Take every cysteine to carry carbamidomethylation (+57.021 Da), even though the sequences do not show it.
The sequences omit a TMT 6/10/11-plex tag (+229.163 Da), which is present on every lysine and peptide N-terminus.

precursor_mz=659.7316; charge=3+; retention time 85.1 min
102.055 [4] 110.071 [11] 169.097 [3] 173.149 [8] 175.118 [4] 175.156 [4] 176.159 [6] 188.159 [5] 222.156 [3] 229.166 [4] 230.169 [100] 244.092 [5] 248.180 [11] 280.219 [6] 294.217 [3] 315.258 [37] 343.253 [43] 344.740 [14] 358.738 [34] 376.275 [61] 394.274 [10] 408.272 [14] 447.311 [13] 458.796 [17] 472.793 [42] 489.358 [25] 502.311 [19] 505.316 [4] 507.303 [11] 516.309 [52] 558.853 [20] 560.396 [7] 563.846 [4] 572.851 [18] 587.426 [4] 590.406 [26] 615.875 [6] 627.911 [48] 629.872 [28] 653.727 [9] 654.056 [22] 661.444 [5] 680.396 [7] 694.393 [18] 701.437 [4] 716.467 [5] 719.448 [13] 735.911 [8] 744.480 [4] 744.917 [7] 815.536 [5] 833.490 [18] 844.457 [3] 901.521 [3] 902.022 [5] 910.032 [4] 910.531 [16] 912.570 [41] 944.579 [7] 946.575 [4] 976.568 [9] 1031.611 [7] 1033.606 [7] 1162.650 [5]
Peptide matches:
  KEVESLNETLK (0.99)
Monoisotopic mass: 1976.1762 Da | Precursor error: -1.7 ppm | Share of listed intensity explained: 59% | Cleavages seen: 10 of 10 | Neutral mass: 1976.173 Da | Residues the ladder does not order: none
Peak identities:
ion	m/z
y1	376.275
y2	489.358
y3	590.406
y4	719.448
y5	833.490
y6	946.575
y7	1033.606
y8	1162.650
b1	587.426
b1++	294.217
b2	716.467
b2++	358.738
b3	815.536
b3++	408.272
b4	944.579
b4++	472.793
b5	1031.611
b5++	516.309
b6++	572.851
b7++	629.872
b8++	694.393
b9++	744.917
y4-H2O	701.437
b5-H2O++	507.303
b6-H2O++	563.846
b9-H2O++	735.911
prec-H2O+++	653.727
prec-NH3+++	654.056
int(NE)	244.092
imm(E)	102.055
cleaved tag	230.169

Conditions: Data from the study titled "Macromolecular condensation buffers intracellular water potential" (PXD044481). Source species: Mus musculus. Conditions of this sample: material: primary lung fibroblasts; tmt channels: control, hypoosmotic, hyperosmotic, low temperature, high temperature (duplicates) mixed in one run. Enzyme: trypsin. Fragmentation: HCD; instrument: Q Exactive.